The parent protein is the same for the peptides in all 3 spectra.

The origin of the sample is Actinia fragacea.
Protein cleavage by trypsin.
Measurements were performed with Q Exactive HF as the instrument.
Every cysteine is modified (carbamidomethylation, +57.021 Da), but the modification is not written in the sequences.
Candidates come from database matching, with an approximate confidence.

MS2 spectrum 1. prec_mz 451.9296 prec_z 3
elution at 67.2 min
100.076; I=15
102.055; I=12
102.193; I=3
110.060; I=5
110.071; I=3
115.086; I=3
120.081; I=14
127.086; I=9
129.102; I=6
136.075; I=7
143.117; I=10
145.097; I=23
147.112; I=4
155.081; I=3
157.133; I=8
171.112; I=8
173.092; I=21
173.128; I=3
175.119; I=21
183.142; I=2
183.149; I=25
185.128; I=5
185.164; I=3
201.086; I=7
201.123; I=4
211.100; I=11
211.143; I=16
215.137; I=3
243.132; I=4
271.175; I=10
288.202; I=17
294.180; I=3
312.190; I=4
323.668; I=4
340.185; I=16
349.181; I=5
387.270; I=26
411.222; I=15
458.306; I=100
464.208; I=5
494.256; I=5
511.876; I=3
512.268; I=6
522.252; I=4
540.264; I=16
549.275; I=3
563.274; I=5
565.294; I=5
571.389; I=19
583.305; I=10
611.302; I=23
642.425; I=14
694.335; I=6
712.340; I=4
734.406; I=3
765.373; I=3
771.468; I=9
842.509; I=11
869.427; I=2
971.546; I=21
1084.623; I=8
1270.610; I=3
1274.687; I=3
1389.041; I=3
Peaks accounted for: y1 175.12; y2 288.20; y3 387.27; y4 458.31; y5 571.39; y6 642.43; y7 771.47; y8 842.51; y9 971.55; y10 1084.62; b2 173.09; b5 512.27; b6 583.31; b7 712.34; y2-NH3 271.18; b2-H2O 155.08; b5-H2O 494.26; b6-H2O 565.29; b7-H2O 694.34; b8-H2O 765.37; a2 145.10; int(AV-CO) 143.12; int(AI-CO) 157.13; int(AV) 171.11; int(PL-CO) 183.15; int(AI) 185.13; int(EA) 201.09; int(PL) 211.14; int(LE-CO) 215.14; int(LE) 243.13; int(TPL-H2O) 294.18; int(TPL) 312.19; int(PLE) 340.19; int(PLEA) 411.22; int(PLEAE) 540.26; int(PLEAEA) 611.30; E immonium 102.06
Proposed peptide: ATPLEAEAIAVLR
Estimated confidence: 99%

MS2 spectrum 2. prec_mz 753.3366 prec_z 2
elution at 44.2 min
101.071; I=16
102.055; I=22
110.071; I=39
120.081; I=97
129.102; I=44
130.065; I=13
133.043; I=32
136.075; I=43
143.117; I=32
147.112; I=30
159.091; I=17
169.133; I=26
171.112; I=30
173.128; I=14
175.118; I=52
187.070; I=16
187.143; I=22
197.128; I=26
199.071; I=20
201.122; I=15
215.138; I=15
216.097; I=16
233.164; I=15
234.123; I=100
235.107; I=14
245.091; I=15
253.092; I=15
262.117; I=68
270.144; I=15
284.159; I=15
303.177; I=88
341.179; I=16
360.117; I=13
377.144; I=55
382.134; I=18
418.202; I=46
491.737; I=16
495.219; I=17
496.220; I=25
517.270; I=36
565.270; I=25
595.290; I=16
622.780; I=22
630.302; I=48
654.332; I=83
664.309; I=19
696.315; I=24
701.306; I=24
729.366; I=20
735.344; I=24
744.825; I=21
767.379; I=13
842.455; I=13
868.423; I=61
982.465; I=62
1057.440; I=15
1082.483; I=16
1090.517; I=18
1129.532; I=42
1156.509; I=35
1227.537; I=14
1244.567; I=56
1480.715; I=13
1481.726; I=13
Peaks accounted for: y1 175.12; y3 303.18; y4 418.20; y5 517.27; y6 654.33; y8 868.42; y9 982.47; y9++ 491.74; y10 1129.53; y10++ 565.27; y11 1244.57; y11++ 622.78; y12++ 696.32; b2 262.12; b3 377.14; y11-NH3 1227.54; b2-NH3 245.09; b3-NH3 360.12; a2 234.12; parent-NH3++ 744.83; H immonium 110.07; F immonium 120.08
Proposed peptide: NFDFNDVHVDGAR
Estimated confidence: 90%

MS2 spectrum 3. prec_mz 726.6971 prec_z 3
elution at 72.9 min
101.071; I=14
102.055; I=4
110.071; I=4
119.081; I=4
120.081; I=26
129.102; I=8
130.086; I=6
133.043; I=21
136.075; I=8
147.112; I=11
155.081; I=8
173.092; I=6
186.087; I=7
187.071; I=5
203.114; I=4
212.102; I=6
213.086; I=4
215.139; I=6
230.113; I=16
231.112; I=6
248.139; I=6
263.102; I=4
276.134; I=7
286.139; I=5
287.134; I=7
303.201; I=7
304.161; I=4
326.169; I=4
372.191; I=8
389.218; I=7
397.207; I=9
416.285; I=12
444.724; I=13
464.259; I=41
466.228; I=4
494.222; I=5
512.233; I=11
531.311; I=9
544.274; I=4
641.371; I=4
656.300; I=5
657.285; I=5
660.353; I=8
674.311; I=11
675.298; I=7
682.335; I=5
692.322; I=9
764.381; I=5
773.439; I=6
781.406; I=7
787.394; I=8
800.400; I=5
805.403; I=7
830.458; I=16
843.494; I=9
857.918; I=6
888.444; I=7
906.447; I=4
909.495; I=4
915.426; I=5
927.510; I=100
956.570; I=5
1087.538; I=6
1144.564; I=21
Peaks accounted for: y1 147.11; y3 303.20; y4 416.29; y5 531.31; y6 660.35; y7 773.44; y8 830.46; y9 927.51; y9++ 464.26; y10 1087.54; y10++ 544.27; y11 1144.56; b2 276.13; b3 389.22; b6 692.32; b7 805.40; b8 906.45; y1-H2O 129.10; y1-NH3 130.09; y9-H2O 909.50; b3-NH3 372.19; b6-H2O 674.31; b6-NH3 675.30; b7-H2O 787.39; b8-H2O 888.44; a1 101.07; a2 248.14; int(PG) 155.08; int(QG) 186.09; int(TQ-H2O) 212.10; int(TL) 215.14; int(TQ) 230.11; int(DLG) 286.14; int(TQG) 287.13; int(PGLE) 397.21; int(PGLED) 512.23; E immonium 102.06; F immonium 120.08; C(cam) immonium 133.04
Proposed peptide: QFLSDTLTQGCPGLEDLGVK
Estimated confidence: 99%

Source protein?
NADH dehydrogenase [ubiquinone] 1 alpha subcomplex subunit 9, mitochondrial (LOC116308660, A0A6P8JF47, Actinia tenebrosa).

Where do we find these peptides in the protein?
NFDFNDVHVDGAR (130-142), QFLSDTLTQGCPGLEDLGVK (315-334), ATPLEAEAIAVLR (335-347).

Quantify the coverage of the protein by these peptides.
Coverage = 46/372 residues = 12%.